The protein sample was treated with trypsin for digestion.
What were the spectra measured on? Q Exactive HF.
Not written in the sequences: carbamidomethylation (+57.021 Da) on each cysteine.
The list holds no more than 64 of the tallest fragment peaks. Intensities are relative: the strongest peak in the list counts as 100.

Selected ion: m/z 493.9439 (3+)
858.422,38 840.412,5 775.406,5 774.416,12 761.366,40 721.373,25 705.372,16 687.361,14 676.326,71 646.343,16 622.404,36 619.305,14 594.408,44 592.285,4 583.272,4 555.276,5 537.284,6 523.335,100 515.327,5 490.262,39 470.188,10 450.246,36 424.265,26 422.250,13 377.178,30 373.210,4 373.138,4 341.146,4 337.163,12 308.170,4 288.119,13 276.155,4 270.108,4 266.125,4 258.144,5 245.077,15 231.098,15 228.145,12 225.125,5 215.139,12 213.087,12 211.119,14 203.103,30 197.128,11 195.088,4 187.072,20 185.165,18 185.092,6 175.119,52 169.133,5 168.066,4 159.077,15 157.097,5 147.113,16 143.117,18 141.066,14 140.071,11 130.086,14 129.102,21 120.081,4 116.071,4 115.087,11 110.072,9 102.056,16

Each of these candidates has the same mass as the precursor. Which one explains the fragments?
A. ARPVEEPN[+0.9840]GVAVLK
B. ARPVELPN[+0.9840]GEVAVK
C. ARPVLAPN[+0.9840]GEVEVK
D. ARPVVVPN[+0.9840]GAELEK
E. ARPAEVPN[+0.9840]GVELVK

Answer: D, ARPVVVPN[+0.9840]GAELEK. Matched fragment ions of the b and y series: 3 for A, 3 for B, 3 for C, 9 for D and 2 for E.

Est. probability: 0.99
Fragment annotation:
ion	m/z
y1	147.11
y2	276.16
y6	646.34
y7	761.37
y8	858.42
b2	228.15
b4	424.27
b5	523.34
b6	622.40
y1-H2O	129.10
y1-NH3	130.09
y2-H2O	258.14
y8-H2O	840.41
b2-NH3	211.12
b3-NH3	308.17
b11-H2O(2+)	537.28
a6	594.41
internal PN[+0.9840]G	270.11
internal PN[+0.9840]GA	341.15
internal N[+0.9840]GAE	373.14
internal PN[+0.9840]GAE	470.19
internal PN[+0.9840]GAEL	583.27
imm. E	102.06